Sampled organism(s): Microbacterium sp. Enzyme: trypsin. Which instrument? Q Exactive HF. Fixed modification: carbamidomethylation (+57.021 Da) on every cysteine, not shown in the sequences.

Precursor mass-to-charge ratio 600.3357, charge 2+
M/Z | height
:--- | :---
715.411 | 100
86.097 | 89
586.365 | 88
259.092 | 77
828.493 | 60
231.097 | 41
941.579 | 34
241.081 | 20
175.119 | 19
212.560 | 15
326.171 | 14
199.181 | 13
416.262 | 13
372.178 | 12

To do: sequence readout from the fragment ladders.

The precursor at m/z 600.3357 with charge 2+ has a neutral mass of 1198.657 Da.

From a start of water plus a proton (19.018), the y ions read from the C-terminal end:
y1 175.119: +156.101 = R
y3 416.262: +241.143 = a mass that would fit L/I + Q
y5 586.365: +170.103 = a mass that would fit A + V, or G + L/I
y6 715.411: +129.046 = E
y7 828.493: +113.082 = L/I
y8 941.579: +113.086 = L/I
Intact peptide (MH+) less the final y ion: 258.09 = tentatively E + E

For the b series, read from the N-terminus and start from a proton (1.007):
b2 259.092: +258.085 = tentatively E + E
b3 372.178: +113.086 = L/I

That gives <gap 258.085>LLE<gap 170.103><gap 241.143>R; these steps do not settle the rest. L is written for L/I.

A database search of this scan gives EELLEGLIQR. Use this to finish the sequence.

258.085 = EE (calculated 258.085)
170.103 = GL (calculated 170.106)
241.143 = IQ (calculated 241.143)
The whole peptide comes to 1198.656 Da, against 1198.657 measured.

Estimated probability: 0.99
Annotation:
86.097  immonium L/I
175.119  y1
231.097  a2
241.081  b2-H2O
259.092  b2
372.178  b3
416.262  y3
586.365  y5
715.411  y6
828.493  y7
941.579  y8